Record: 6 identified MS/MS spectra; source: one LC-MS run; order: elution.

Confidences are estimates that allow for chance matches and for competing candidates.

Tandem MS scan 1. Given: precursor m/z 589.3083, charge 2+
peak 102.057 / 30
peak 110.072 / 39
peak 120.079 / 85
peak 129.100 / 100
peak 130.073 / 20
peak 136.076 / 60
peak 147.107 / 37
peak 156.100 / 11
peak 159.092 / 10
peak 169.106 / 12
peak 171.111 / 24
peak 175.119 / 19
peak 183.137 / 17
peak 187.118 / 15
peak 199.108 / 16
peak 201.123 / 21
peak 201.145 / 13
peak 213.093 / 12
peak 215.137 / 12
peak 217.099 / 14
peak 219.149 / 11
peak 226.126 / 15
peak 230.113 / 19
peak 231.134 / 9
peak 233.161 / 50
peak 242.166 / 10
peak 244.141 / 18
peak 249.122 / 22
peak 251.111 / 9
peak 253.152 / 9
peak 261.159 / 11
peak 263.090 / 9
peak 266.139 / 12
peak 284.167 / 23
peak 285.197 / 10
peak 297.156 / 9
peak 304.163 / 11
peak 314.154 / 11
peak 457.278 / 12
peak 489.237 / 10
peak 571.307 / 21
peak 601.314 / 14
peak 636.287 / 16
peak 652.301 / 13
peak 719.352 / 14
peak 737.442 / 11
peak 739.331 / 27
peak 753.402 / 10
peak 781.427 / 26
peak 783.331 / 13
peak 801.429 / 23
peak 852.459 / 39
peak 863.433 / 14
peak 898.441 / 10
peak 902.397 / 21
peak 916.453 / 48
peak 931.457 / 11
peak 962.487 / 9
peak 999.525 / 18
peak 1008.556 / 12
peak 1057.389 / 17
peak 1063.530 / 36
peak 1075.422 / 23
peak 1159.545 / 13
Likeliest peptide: IFDTVM[Oxidation]GIHK selected as M+1
Reliability: near certain
Intensity explained: 30%; Bonds covered: 5 of 9
Peak labels: 120.079 is immonium F | 233.161 is a2 | 916.453 is y8 | 110.072 is immonium H | 852.459 is y8-CH4SO | 1063.530 is y9 | 801.429 is y7 | 284.167 is y2 | 999.525 is y9-CH4SO | 601.314 is y5 | 261.159 is b2 | 898.441 is y8-H2O

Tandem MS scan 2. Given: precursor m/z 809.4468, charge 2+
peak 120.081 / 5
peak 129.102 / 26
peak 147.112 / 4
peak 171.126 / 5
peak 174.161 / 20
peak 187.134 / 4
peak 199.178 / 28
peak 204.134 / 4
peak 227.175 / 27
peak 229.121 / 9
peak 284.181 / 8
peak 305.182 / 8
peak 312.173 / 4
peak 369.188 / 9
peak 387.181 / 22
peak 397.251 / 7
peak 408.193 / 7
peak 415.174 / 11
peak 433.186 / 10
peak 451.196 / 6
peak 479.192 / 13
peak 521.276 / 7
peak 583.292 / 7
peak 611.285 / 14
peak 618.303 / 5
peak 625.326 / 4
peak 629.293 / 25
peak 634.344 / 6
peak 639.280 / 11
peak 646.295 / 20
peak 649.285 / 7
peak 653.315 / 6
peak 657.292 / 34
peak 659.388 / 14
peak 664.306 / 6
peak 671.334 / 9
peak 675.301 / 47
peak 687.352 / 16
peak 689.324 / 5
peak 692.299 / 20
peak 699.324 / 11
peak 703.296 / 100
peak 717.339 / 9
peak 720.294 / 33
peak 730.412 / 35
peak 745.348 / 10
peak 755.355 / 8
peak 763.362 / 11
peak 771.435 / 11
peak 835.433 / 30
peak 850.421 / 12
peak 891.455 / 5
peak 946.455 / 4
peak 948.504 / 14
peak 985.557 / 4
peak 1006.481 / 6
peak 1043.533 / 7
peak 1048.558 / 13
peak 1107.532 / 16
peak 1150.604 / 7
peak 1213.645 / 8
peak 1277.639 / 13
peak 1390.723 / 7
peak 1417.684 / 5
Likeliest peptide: LIIGLTDQELLM[Oxidation]NK selected as M+1
Reliability: near certain
Intensity explained: 20%; Bonds covered: 8 of 13
Peak labels: 199.178 is a2 | 227.175 is b2 | 129.102 is y1-H2O | 687.352 is y12-NH3(2+) | 1107.532 is y9 | 1277.639 is y11 | 1213.645 is y11-CH4SO | 521.276 is y4 | 408.193 is y3 | 1043.533 is y9-CH4SO | 1390.723 is y12 | 1006.481 is y8 | 891.455 is y7 | 147.112 is y1

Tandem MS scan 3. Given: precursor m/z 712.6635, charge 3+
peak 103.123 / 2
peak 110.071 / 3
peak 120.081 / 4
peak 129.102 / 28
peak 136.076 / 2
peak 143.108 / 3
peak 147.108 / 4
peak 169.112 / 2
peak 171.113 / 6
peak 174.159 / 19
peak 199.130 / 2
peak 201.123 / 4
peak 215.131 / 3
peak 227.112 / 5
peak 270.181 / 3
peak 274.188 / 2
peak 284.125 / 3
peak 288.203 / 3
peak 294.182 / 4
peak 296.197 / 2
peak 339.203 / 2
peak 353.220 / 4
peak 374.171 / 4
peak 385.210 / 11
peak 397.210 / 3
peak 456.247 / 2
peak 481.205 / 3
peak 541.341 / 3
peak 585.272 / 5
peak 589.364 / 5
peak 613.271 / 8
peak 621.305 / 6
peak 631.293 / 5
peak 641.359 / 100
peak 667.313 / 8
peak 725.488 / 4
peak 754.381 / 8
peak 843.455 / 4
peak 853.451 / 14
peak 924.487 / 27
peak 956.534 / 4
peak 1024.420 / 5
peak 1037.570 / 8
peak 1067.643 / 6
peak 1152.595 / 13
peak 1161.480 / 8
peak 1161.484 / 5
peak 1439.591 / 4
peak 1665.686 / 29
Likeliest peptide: GVITVPEFMHDEDDFEVR selected as M+1
Reliability: very likely
Intensity explained: 24%; Bonds covered: 7 of 17
Peak labels: 1665.686 is y13 | 129.102 is a2 | 1161.480 is y9 | 1024.420 is y8 | 120.081 is immonium F | 353.220 is b4-H2O | 374.171 is internal PEF | 1439.591 is y11 | 843.455 is b8 | 270.181 is b3 | 110.071 is immonium H | 274.188 is y2

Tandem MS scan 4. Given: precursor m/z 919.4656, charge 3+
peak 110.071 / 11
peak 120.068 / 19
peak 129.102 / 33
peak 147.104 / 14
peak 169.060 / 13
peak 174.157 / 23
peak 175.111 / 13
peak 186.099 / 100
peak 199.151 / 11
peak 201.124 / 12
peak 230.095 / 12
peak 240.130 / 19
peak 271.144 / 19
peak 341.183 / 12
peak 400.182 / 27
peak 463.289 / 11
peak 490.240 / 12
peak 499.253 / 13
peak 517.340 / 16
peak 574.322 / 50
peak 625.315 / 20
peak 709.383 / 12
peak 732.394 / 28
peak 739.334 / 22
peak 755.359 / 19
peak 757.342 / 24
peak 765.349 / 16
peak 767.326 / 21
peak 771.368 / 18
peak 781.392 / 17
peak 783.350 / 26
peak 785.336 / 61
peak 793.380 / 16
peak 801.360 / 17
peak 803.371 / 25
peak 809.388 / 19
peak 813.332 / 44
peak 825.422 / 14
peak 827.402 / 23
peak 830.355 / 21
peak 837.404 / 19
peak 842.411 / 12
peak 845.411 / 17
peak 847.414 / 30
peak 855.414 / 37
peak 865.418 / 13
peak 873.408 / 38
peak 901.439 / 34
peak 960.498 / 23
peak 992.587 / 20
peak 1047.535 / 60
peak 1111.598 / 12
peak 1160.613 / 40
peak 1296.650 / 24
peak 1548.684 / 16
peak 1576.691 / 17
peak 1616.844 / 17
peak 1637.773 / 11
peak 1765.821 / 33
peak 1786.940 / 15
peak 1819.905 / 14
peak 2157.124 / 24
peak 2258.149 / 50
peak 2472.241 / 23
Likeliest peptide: ANVDVTNQQAVDDLLLSLDGTPN[Deamidated]KSK
Reliability: very likely
Precursor error: -4.6 ppm; Intensity explained: 33%; Bonds covered: 13 of 25
Peak labels: 1047.535 is y10 | 574.322 is y5 | 2258.149 is y21 | 1160.613 is y11 | 129.102 is y1-H2O | 847.414 is y8 | 732.394 is y7 | 400.182 is b4 | 1296.650 is b25-H2O(2+) | 2157.124 is y20 | 960.498 is y9 | 2472.241 is y23 | 1616.844 is y15 | 1786.940 is y17 | 499.253 is b5 | 169.060 is b2-NH3 | 842.411 is b8 | 341.183 is internal PN[Deamidated]K

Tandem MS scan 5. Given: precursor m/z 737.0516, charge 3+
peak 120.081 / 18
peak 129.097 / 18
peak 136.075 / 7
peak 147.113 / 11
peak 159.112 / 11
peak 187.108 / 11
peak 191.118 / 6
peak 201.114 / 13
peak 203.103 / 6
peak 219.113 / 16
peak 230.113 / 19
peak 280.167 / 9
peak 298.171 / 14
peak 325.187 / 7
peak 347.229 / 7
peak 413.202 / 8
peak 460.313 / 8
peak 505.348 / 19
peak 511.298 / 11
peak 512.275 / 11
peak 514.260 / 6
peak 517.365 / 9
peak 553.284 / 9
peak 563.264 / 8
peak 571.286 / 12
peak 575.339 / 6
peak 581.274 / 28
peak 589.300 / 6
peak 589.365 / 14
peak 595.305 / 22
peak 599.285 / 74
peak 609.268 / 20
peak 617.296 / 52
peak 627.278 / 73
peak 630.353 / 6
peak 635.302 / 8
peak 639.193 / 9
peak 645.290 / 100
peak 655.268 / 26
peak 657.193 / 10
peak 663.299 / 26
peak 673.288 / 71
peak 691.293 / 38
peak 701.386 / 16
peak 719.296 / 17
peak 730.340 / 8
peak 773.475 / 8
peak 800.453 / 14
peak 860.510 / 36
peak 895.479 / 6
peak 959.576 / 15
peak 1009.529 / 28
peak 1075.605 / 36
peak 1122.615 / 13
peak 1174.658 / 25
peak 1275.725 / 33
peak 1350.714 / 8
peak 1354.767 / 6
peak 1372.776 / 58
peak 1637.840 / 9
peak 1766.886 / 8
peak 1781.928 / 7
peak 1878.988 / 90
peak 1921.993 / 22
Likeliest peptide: VSVGVESAEDLINDFTSGLKK selected as M+1
Reliability: very likely
Intensity explained: 10%; Bonds covered: 8 of 20
Peak labels: 1009.529 is y9 | 120.081 is immonium F | 1122.615 is y10 | 159.112 is a2 | 147.113 is y1 | 187.108 is b2 | 1637.840 is y15 | 1766.886 is y16 | 1350.714 is y12 | 325.187 is b4-H2O | 895.479 is y8

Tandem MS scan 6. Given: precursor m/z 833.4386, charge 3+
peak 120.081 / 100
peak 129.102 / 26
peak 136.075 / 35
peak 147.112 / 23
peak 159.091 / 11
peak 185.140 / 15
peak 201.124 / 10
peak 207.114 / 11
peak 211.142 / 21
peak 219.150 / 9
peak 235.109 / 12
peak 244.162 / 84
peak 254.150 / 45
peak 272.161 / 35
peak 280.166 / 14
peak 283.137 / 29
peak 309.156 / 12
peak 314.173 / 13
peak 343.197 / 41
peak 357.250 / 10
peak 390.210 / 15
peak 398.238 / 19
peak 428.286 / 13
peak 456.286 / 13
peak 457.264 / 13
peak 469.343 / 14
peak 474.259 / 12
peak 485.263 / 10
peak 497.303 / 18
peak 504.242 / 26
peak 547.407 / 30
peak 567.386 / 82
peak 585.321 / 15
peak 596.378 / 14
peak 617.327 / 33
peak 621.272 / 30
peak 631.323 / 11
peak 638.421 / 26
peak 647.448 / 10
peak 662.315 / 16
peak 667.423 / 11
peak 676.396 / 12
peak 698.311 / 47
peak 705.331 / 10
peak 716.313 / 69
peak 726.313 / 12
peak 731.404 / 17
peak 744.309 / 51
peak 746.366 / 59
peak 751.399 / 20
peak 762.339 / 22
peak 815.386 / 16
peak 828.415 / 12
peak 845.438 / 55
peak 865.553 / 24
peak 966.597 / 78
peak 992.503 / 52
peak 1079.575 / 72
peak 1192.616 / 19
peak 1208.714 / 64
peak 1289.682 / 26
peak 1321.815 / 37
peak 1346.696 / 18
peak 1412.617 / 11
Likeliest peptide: VGLQVVAYSSFGPLSFVELNNEK selected as M+1
Reliability: near certain
Intensity explained: 31%; Bonds covered: 13 of 22
Peak labels: 120.081 is immonium F | 746.366 is y6 | 845.438 is y7 | 992.503 is y8 | 136.075 is immonium Y | 617.327 is y5 | 1289.682 is y11 | 504.242 is y4 | 129.102 is a2 | 147.112 is y1 | 1192.616 is y10 | 398.238 is b4 | 497.303 is b5 | 1346.696 is y12 | 596.378 is b6 | 828.415 is y7-NH3 | 667.423 is b7

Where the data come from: Enzyme used for proteolysis: trypsin.